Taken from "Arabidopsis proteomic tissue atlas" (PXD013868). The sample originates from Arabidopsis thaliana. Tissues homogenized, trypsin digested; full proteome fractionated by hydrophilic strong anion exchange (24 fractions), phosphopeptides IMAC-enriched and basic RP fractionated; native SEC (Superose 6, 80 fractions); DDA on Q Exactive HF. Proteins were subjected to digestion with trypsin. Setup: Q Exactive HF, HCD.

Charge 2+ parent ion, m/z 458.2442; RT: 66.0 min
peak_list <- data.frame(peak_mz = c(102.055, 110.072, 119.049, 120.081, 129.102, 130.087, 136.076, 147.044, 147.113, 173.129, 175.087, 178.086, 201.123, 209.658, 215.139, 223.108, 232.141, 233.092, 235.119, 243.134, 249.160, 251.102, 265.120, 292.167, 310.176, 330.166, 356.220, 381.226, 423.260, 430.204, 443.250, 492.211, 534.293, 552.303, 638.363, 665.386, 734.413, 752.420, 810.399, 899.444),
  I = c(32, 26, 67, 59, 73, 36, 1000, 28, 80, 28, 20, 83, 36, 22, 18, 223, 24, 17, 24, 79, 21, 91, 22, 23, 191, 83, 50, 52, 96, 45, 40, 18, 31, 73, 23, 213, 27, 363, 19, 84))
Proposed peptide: YSLELYK
How sure: 99%
Chemical formula: C44H66N8O13 | Theoretical neutral mass: 914.4749 Da | Precursor error: -1.2 ppm | Matched intensity: 82% | Bonds covered: 6 of 6 | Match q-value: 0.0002 | Neutral mass: 914.474 Da | Order not shown by the fragments: none
Interpreted peaks:
mz,ion
136.08,Imm-Y
752.42,y6
223.11,a2
665.39,y5
310.18,y2
423.26,y3
251.10,b2
330.17,int. SLE
147.11,y1
243.13,int. LE
129.10,y1-H2O
552.30,y4
356.22,int. LEL
443.25,int. SLEL
130.09,y1-NH3
201.12,int. SL
102.06,Imm-E
534.29,y4-H2O
173.13,int. SL-CO
734.41,y6-H2O
292.17,y2-H2O
215.14,int. LE-CO
233.09,b2-H2O